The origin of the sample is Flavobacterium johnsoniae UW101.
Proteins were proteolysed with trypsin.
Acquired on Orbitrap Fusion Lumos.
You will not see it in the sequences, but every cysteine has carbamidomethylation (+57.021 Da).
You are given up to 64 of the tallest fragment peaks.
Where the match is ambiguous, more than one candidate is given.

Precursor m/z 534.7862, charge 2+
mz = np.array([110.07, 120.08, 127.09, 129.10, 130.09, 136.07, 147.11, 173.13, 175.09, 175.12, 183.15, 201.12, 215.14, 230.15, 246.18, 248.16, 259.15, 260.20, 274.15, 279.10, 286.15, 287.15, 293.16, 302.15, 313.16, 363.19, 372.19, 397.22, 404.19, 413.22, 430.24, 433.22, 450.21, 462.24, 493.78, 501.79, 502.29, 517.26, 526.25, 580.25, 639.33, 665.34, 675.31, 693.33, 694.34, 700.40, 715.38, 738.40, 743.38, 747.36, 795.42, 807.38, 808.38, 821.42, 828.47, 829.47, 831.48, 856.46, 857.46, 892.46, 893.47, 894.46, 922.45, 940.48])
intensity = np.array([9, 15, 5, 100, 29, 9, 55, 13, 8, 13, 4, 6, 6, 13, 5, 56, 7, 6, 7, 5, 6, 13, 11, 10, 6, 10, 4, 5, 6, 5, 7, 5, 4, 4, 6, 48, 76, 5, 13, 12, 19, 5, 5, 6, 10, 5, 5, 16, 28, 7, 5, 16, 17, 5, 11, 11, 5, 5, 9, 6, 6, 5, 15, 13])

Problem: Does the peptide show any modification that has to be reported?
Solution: Yes, it carries oxidation on W2.

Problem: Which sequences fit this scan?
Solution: KW[Oxidation]VLYDTK, probability 90%

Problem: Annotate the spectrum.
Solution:
129.10 y1-H2O
248.16 y2
147.11 y1
130.09 y1-NH3
639.33 y5
738.40 y6
922.45 b7
526.25 y4
940.48 y7
230.15 y2-H2O
363.19 y3
136.07 immonium Y
430.24 b3
313.16 b2-H2O
821.42 b6
894.46 a7
413.22 b3-NH3